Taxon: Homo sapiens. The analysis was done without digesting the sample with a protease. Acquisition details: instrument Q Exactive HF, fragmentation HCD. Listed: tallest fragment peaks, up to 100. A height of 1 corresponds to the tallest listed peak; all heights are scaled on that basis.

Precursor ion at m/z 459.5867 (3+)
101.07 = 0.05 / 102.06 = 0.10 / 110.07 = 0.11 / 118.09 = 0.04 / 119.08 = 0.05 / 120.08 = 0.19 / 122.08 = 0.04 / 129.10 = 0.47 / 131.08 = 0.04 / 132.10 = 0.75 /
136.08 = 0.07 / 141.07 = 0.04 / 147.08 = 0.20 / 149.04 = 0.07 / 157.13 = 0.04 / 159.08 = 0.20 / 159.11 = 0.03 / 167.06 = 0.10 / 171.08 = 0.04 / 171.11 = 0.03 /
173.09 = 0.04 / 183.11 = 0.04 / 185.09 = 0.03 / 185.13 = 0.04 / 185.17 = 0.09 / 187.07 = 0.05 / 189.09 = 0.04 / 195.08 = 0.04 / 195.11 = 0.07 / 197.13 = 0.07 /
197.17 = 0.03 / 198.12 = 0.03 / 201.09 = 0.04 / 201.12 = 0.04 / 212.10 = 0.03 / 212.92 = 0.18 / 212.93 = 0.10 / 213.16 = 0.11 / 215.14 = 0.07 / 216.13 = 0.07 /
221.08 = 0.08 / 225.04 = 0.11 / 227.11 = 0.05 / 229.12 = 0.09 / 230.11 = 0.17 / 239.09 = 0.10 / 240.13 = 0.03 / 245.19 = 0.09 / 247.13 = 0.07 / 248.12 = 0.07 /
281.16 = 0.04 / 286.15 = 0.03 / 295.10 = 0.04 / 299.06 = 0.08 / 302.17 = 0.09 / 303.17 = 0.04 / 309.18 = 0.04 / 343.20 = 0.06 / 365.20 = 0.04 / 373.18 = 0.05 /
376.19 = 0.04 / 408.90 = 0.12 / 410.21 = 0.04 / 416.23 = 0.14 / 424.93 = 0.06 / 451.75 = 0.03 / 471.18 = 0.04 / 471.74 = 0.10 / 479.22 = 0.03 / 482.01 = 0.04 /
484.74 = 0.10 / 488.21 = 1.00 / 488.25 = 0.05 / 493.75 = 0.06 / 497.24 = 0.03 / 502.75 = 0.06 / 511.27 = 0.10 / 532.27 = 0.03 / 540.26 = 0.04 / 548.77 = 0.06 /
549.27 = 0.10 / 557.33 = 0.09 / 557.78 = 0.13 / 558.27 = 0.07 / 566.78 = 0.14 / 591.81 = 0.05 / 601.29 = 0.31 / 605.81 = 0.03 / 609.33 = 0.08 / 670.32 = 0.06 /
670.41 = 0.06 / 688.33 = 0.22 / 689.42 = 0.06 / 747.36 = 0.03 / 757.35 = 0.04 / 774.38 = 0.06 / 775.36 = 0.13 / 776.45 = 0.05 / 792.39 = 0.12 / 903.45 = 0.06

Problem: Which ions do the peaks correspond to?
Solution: y1 132.10; y2 245.19; y6 689.42; y7 776.45; b2 286.15; b3 373.18; b4 488.21; b5 601.29; b6 688.33; b7 775.36; b8 903.45; b9 2+ 502.75; b10 2+ 566.78; b4-NH3 471.18; b6-H2O 670.32; b7-H2O 757.35; b9-H2O 2+ 493.75; b10-H2O 2+ 557.78; b10-NH3 2+ 558.27; a7 747.36; int SSK 303.17; int TQL 343.20; Imm-Q 101.07; Imm-E 102.06

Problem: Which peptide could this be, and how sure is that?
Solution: RESDLSSKTQLL, 99%

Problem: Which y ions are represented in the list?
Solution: y1, y2, y6 and y7.

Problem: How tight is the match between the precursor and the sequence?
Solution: The error is +5.5 ppm, given a calculated m/z of 459.5842.

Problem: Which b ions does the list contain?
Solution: b2, b3, b4, b5, b6, b7, b8, b9 and b10.